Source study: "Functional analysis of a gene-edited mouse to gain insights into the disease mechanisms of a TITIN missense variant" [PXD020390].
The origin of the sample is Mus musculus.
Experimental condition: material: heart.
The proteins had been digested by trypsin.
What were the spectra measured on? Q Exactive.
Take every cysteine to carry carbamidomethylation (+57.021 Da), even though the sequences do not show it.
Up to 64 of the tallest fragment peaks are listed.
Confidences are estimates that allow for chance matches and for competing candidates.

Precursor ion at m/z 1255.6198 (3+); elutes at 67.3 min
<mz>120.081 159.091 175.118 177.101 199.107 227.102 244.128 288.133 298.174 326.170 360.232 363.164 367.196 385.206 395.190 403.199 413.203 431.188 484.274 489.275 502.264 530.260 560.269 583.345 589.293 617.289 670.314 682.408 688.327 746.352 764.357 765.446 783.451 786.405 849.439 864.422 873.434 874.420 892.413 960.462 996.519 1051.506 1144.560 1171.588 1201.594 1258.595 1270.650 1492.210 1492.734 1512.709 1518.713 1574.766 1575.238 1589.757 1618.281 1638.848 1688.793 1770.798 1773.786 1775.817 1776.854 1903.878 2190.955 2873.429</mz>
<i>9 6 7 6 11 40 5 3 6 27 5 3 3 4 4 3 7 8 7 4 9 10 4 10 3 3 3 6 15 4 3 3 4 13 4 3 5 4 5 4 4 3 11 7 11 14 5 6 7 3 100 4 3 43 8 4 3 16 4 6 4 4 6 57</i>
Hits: {"GFPEVSFQPTSVVVVTWESVAPYGGPSSSPAEEGKR": 0.90}
Formula: C170H254N42O55; Calculated monoisotopic mass: 3763.8370 Da; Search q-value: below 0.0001
Peak labels:
120.081,imm F
159.091,imm W
175.118,y1
177.101,a2
199.107,int PT
227.102,int PE
288.133,int TW
326.170,int PEV
360.232,y3
363.164,int SFQ
385.206,int PTSV
413.203,int PEVS
431.188,b4
484.274,int PTSVV
489.275,y4
502.264,a5
530.260,b5
560.269,int PEVSF
583.345,int PTSVVV
589.293,a6
617.289,b6
688.327,int PEVSFQ
746.352,b7-H2O
764.357,b7
786.405,y7
864.422,a8
873.434,y8
874.420,b8-H2O
892.413,b8
960.462,y9
1144.560,y11
1201.594,y12
1258.595,y13
1492.210,y29-H2O++
1492.734,y29-NH3++
1518.713,y15
1574.766,y30++
1589.757,y16
1618.281,y31++
1688.793,y17
1775.817,y18
2873.429,y28